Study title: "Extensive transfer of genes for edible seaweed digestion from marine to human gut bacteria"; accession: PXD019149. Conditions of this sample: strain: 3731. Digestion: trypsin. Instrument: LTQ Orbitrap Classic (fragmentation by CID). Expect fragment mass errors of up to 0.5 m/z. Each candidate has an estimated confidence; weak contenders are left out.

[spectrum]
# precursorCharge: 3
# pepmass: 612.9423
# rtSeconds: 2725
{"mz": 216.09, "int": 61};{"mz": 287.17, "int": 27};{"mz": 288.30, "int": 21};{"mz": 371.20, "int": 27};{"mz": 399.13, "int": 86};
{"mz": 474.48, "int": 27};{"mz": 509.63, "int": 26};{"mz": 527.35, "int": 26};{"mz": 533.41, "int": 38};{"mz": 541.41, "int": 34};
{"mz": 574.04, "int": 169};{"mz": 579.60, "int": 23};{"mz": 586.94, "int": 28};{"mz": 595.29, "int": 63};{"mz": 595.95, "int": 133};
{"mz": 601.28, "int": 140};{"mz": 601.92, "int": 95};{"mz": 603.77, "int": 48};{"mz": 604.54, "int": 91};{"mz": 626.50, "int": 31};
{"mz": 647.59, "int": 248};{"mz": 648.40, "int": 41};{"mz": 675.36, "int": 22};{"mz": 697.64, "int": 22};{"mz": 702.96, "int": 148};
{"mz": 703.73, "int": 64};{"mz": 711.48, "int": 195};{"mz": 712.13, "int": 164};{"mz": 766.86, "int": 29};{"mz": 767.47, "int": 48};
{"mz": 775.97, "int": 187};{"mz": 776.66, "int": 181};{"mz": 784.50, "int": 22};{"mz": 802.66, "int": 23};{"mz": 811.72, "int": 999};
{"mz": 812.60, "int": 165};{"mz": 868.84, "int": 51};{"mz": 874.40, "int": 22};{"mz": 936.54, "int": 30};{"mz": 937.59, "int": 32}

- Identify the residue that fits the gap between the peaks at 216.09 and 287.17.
  Measured gap 71.08 versus residue mass 71.04: a match to alanine (A).

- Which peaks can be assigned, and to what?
  784.50,y6
574.04,y10(2+)
647.59,y11(2+)
711.48,y12(2+)
775.97,y13(2+)
811.72,y14(2+)
216.09,b2
287.17,b3
399.13,b4-17

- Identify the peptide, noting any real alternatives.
  TNAEQFGAAYDDELHR
Match probability: 0.99
Other candidates: none found

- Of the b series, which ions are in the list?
  b2 and b3.

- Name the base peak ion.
  Assignment for m/z 811.72: y14(2+), i.e. the last 14 residues (AEQFGAAYDDELHR), charge 2+.

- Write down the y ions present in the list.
  y6, y10, y11, y12, y13 and y14.